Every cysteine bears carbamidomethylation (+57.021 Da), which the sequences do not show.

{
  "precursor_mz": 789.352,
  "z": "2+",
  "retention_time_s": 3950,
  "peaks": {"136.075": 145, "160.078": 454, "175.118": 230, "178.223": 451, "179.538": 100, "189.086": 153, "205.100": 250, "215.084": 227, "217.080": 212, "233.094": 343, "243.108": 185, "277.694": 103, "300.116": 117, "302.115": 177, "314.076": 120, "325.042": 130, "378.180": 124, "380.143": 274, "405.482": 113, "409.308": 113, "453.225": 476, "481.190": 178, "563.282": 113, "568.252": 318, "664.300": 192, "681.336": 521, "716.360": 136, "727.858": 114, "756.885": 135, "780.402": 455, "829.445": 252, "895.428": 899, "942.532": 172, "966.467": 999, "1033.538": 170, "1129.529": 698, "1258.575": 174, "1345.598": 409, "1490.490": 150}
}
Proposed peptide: MTSEYADVLDMFR
Match probability: 99%
Competing matches: -
Mods: none
Elemental formula: C68H104N16O23S2
Explained intensity: 67%
Backbone bonds with an ion: 10 of 12
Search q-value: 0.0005
Species: Mycolicibacterium smegmatis
Matched peaks: immonium Y at 136.075; y1 at 175.118; int. TS at 189.086; a2 at 205.100; b2-H2O at 215.084; int. SE at 217.080; b2 at 233.094; b3-H2O at 302.115; int. SEY at 380.143; y3 at 453.225; int. TSEY at 481.190; y4 at 568.252; y5 at 681.336; y6 at 780.402; y7 at 895.428; y8 at 966.467; y9 at 1129.529; y10 at 1258.575; y11 at 1345.598

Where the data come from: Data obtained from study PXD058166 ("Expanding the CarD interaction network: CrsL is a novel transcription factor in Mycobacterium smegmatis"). The sample material stems from Mycolicibacterium smegmatis. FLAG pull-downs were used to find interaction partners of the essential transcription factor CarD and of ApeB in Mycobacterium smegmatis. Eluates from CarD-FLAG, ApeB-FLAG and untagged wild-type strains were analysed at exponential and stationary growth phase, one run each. Experimental condition: material: cells; genotype: CarD-FLAG; treatment: anhydrotetracycline induction; dose: 1 ng/mL anhydrotetracycline; time: stationary phase (24 h); medium: Middlebrook 7H9 with 0.2% glycerol and 0.05% Tween 80; extract: anti-FLAG immunoprecipitation eluate. Proteolytic enzyme: trypsin. Tandem mass spectra were obtained on Orbitrap Fusion Lumos by means of HCD fragmentation.